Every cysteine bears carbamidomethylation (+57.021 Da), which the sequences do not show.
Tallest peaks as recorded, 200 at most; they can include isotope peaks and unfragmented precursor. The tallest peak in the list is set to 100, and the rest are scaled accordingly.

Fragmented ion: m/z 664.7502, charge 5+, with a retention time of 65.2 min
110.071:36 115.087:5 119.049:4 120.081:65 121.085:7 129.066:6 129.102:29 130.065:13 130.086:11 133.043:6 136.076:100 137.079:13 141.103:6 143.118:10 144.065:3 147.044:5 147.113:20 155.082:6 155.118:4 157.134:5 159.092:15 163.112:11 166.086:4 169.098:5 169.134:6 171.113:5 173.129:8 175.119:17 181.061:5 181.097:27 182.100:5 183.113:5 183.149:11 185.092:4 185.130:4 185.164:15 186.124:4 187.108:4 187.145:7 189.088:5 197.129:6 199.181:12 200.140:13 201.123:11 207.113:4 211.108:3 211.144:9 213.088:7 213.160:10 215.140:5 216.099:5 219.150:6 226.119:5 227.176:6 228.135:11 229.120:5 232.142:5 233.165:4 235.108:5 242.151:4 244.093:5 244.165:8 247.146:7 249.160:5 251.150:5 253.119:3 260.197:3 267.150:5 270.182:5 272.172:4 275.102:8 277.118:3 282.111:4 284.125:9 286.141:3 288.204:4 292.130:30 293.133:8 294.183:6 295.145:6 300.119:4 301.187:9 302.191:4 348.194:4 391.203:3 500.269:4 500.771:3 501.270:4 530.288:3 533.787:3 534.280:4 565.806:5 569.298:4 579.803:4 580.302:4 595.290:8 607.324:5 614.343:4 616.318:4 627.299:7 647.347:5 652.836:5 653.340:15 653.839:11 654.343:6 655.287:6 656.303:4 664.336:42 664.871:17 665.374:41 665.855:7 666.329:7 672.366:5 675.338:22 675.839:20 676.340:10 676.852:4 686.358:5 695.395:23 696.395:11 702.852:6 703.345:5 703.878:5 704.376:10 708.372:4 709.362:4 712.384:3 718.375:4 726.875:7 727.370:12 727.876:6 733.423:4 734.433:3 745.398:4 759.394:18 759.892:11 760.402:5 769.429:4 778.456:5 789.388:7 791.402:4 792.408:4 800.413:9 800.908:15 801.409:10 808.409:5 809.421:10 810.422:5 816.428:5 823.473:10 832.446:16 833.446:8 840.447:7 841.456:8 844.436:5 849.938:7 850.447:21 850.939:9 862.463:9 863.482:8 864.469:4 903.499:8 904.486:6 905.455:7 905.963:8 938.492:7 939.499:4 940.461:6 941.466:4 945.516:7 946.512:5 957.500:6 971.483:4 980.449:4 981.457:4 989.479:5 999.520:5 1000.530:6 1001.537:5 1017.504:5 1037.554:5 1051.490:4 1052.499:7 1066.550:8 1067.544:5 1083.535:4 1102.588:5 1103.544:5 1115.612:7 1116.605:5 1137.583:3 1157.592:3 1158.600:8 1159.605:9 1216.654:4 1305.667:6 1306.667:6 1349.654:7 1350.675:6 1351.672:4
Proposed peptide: IPADQGIAGHVATTGQILNIPDAYAHPLFYR [strong]
Formula: C152H231N41O43; Monoisotopic mass: 3318.7149 Da; Precursor error: -0.1 ppm; Backbone bonds with an ion: 12 of 30; From protein: Phosphodiesterase (PDE2A, G1U4Q4); Residues: 454-484; Observed mass: 3318.715 Da
Peak annotations: Imm-H = 110.071; Imm-F = 120.081; Imm-F isotope = 121.085; Imm-Y = 136.076; Imm-Y isotope = 137.079; y1 = 175.119; a2 = 183.149; b2 = 211.144; internal-GIA = 242.151; internal-PAD = 284.125; y5²⁺ = 348.194; b11²⁺ = 530.288; y8²⁺ = 533.787; b12²⁺ = 565.806; y9²⁺ = 569.298; b13-H2O²⁺ = 607.324; b13²⁺ = 616.318; internal-PDAYAH = 655.287; y11²⁺ = 675.338; y11²⁺ isotope = 675.839; y11²⁺ 2nd isotope = 676.340; b15-H2O²⁺ = 686.358; y5 = 695.395; y5 isotope = 696.395; b16²⁺ = 759.394; b16²⁺ isotope = 759.892; y6 = 832.446; y6 isotope = 833.446; b18-H2O²⁺ = 863.482; y7 = 903.499; y16-NH3²⁺ = 957.500; y8 = 1066.550; y8 isotope = 1067.544; y9 = 1137.583; y11 = 1349.654
Likely interfering peptide: KFCTTGIDGAMTIWDFK (3+), giving y1 = 147.113; y2 = 294.183; y4 = 595.290; y5 = 708.372; b7 = 808.409; y6 = 809.421; y7 = 940.461; b9 = 980.449; b10 = 1051.490

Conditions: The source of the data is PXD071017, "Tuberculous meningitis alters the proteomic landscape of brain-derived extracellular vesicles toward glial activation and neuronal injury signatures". The biological material was derived from Oryctolagus cuniculus. Brain tissue EVs isolated by differential centrifugation and size exclusion chromatography; SDS solubilization, trypsin/LysC digestion, C18 desalting; nanoLC-MS/MS on Orbitrap Exploris 240, 110 min gradient, label-free. Experimental condition: material: brain-derived extracellular vesicles. Protease: trypsin. These spectra were measured on Orbitrap Exploris 240.